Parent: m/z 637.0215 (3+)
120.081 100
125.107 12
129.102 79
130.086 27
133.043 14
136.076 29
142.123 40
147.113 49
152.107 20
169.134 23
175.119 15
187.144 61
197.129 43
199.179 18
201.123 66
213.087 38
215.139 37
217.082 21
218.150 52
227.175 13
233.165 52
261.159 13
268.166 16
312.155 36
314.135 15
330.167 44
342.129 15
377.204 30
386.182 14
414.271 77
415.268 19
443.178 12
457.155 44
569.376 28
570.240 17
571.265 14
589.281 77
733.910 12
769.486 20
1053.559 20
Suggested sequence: LTDIPDEDLKELLPVAK - 0.90
Mods: none
Chemical formula: C86H145N19O29
Monoisotopic mass: 1908.0456 Da
Precursor error: -1.5 ppm
Bond coverage: 7 of 16
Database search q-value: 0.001
Protein's organism: Aspergillus fumigatus
Order taken from the database: L1-T2, P5-K10, E11-L13, P14-V15
Fragment annotation:
129.102: y1-H2O
130.086: y1-NH3
147.113: y1
187.144: a2
197.129: b2-H2O
201.123: y2-NH3
215.139: b2
218.150: y2
268.166: internal PVA
312.155: b3-H2O
330.167: b3
342.129: internal PDE
414.271: y4
457.155: internal PDED
570.240: internal PDEDL
733.910: y13++
769.486: y7

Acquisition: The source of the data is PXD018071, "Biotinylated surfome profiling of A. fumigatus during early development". Organism: Aspergillus fumigatus CEA10. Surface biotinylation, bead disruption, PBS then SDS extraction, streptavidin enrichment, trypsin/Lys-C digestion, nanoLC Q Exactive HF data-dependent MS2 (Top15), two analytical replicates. Recorded for this sample: strain: CEA10; extract: SDS buffer extract. The proteins had been digested by trypsin. The mass spectrometer used for acquisition was Q Exactive HF.